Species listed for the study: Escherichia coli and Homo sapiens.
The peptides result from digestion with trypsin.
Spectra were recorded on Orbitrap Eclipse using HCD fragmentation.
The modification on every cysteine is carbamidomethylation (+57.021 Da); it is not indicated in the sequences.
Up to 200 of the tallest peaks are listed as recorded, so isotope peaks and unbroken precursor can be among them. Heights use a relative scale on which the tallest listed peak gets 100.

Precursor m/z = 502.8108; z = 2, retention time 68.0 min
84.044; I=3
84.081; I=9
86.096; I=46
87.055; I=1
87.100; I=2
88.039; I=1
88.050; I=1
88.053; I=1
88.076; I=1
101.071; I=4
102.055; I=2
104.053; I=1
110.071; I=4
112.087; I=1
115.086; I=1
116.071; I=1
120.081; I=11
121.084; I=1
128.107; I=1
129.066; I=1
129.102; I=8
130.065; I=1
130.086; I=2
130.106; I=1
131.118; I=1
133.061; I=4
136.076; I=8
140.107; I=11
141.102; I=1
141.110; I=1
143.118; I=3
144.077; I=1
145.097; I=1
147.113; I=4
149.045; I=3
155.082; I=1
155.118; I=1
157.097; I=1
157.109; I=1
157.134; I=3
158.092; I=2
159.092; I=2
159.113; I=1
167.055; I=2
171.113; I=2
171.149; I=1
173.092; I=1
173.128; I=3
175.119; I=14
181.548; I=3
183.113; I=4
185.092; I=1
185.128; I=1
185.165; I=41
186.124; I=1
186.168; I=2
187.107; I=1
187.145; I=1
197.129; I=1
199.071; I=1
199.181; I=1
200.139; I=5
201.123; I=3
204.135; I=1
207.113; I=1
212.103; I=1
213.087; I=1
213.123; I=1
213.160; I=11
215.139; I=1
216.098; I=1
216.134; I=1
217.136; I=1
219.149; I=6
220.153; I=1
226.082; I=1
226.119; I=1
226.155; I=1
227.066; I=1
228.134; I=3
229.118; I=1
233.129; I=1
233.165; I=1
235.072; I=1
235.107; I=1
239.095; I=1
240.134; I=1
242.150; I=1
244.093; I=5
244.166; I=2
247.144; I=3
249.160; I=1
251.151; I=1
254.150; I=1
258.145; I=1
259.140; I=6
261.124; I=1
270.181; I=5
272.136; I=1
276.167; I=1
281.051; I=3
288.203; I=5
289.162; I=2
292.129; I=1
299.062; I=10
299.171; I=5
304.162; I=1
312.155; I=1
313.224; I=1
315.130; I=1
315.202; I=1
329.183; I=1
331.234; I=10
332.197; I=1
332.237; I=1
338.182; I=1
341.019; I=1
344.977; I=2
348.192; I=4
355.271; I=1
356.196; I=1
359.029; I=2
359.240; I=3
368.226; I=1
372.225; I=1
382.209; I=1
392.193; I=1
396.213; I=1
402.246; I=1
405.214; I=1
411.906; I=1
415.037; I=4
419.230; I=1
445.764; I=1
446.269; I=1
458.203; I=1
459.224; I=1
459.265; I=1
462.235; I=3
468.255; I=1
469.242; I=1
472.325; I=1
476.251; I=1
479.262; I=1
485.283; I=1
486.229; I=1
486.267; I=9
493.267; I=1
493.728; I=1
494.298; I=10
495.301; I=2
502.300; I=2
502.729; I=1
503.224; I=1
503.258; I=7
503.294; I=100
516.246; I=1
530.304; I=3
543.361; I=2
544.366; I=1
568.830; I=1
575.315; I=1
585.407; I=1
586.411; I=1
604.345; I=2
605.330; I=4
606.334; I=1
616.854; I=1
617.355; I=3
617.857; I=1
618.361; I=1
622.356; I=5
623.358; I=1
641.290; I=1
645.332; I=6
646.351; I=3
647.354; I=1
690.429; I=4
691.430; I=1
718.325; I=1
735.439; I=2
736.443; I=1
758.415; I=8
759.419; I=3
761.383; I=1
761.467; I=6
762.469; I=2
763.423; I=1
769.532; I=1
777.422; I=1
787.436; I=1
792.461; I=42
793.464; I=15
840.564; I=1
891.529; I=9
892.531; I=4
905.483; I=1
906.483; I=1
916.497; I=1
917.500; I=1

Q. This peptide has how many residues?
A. The peptide is 8 residues long.

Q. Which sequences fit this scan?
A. IVGLQYK[Propionyl]K (prob. 90%)

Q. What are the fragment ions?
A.
- imm L/I, 86.096
- y_6, 792.461
- a_2, 185.165
- y_6 M+1, 793.464
- b_2, 213.160
- y_2, 331.234
- y_3, 494.298
- y_7, 891.529
- imm K-NH3, 84.081
- y_1-H2O, 129.102
- imm Y, 136.076
- b_3, 270.181
- y_4, 622.356
- int. GLQ, 299.171
- y_1, 147.113
- y_4-NH3, 605.330
- y_7 M+1, 892.531
- int. YK[Propionyl], 348.192
- imm Q, 101.071
- imm Q-NH3, 84.044
- int. GL-CO, 143.118
- int. GLQY, 462.235
- a_2 M+1, 186.168
- y_4-H2O, 604.345
- int. GL, 171.113
- y_1-NH3, 130.086
- y_5, 735.439
- imm L/I M+1, 87.100
- y_3 M+1, 495.301
- int. QYK[Propionyl], 476.251
- y_7++, 446.269
- int. LQ, 242.150
- y_2-H2O, 313.224
- y_4 M+1, 623.358
- int. QY, 292.129
- y_5 M+1, 736.443
- y_4-NH3 M+1, 606.334
- y_2 M+1, 332.237
- y_1-H2O M+1, 130.106
- int. VG, 157.097
- y_5++, 368.226
- int. LQY, 405.214

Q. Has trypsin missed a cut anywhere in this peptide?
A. No missed sites.

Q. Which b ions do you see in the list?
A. b2 and b3.